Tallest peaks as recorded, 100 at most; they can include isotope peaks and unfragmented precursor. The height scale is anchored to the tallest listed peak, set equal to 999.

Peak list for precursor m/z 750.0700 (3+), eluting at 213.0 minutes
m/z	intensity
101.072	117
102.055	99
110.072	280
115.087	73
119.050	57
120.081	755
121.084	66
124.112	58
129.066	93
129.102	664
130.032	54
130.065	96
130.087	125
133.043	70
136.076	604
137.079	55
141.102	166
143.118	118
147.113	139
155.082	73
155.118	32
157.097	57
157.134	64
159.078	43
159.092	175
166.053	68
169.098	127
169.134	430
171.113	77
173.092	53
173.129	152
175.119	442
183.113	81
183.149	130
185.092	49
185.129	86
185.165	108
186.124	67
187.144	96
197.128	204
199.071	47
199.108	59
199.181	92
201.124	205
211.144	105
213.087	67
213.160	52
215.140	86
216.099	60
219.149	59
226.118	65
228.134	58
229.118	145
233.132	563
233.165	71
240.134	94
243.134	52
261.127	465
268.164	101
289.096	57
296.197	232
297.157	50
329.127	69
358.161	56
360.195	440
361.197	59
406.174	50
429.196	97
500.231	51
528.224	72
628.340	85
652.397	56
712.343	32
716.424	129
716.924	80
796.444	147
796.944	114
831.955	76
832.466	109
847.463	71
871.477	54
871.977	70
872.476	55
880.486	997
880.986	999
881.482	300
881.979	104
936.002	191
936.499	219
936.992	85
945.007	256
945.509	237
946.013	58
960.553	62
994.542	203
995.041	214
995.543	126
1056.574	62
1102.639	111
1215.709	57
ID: M[+15.9949]LVEPAC[+57.0215]GAALAAIYSGLLRR
Certainty: fairly confident, 90%
Modified residues: oxidation on M1 and carbamidomethylation on C7; Molecular formula: C98H166N28O28S2; Monoisotopic mass: 2247.1868 Da; Precursor error: +0.6 ppm; Bonds covered: 8 of 20; From protein: Serine dehydratase-like (SDSL, Q96GA7); Protein's organism: Homo sapiens; Precursor neutral mass: 2247.188 Da; Order taken from the database: M1-L2, G8-A9, A10-R20
Peak labels: 880.986 y(17)(2+) M+1 | 880.486 y(17)(2+) | 136.076 imm. Y | 233.132 a(2) | 261.127 b(2) | 175.119 y(1) | 360.195 b(3) | 881.482 y(17)(2+) M+2 | 945.007 y(18)(2+) | 945.509 y(18)(2+) M+1 | 296.197 b(3)-64 | 936.499 y(18)-18(2+) M+1 | 995.041 y(19)(2+) M+1 | 197.128 b(2)-64 | 994.542 y(19)(2+) | 936.002 y(18)-18(2+) | 796.444 y(15)(2+) | 716.424 y(14)(2+) | 995.543 y(19)(2+) M+2 | 796.944 y(15)(2+) M+1 | 1102.639 y(10)-17 | 881.979 y(17)(2+) M+3 | 102.055 imm. E | 716.924 y(14)(2+) M+1 | 831.955 y(16)(2+) | 528.224 int(PAC[+57.0215]GAA) | 871.977 y(17)-17(2+) | 133.043 imm. C(cam) | 329.127 int(PAC[+57.0215]) | 361.197 b(3) M+1 | 946.013 y(18)(2+) M+2 | 289.096 int(AC[+57.0215]G) | 652.397 y(12)(2+) | 137.079 imm. Y M+1 | 872.476 y(17)-17(2+) M+1 | 871.477 y(17)-18(2+)

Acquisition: Organism: Homo sapiens. Recorded for this sample: material: primary fibroblasts; treatment: untreated control; extract: cytoplasmic fraction; method: LC-MS/MS data-dependent, Q Exactive, label-free. Proteins were subjected to digestion with trypsin. The technique used to fragment the peptides was HCD.